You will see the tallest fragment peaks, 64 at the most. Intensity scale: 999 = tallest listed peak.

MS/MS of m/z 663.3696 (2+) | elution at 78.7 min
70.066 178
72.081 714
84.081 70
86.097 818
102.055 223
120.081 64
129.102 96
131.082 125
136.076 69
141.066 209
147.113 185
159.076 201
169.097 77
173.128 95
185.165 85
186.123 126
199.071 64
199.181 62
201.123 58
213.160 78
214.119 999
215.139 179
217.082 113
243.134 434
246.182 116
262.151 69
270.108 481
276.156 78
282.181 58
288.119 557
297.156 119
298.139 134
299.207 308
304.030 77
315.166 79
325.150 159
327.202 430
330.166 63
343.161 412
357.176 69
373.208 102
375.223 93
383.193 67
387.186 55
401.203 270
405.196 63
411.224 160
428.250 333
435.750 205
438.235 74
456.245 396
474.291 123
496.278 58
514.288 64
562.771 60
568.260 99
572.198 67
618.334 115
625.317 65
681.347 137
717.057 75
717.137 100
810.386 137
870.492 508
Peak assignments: [(70.07, "P immonium"), (72.08, "V immonium"), (84.08, "K-NH3 immonium"), (86.10, "L/I immonium"), (102.06, "E immonium"), (129.10, "y1-H2O+"), (147.11, "y1+"), (185.17, "int. VL-CO"), (186.12, "a3+"), (213.16, "int. VL"), (214.12, "b3+"), (215.14, "int. LE-CO"), (243.13, "int. LE"), (246.18, "y2+"), (299.21, "a4+"), (327.20, "b4+"), (375.22, "y3+"), (428.25, "a5+"), (435.75, "y8++"), (438.24, "b5-H2O+"), (456.25, "b5+"), (474.29, "y4+"), (496.28, "int. PEGIV"), (625.32, "int. PEGIVE"), (870.49, "y8+")]
Match: GGVLEPEGIVEVK
Confidence: 99%
Could also be: none in contention
Chemical formula: C59H100N14O20
Bond coverage: 7 of 12
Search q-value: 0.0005
Protein: Acetyl-CoA carboxylase/biotin carboxylase (CNAG_05759, J9VTZ1)
Residues: 2024-2036
Protein's organism: Cryptococcus neoformans
Observed mass: 1324.725 Da
Residues whose order the peaks leave open: G1-V3, P6-I9

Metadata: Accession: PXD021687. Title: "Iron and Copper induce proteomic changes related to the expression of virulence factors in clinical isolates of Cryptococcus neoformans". The sample originates from Cryptococcus neoformans VNI. Conditions of this sample: strain: clinical isolate 2807 (VNI); material: cytoplasmic protein extract of yeast cells; medium: minimal medium. Enzyme: trypsin. The instrument used was Q Exactive HF.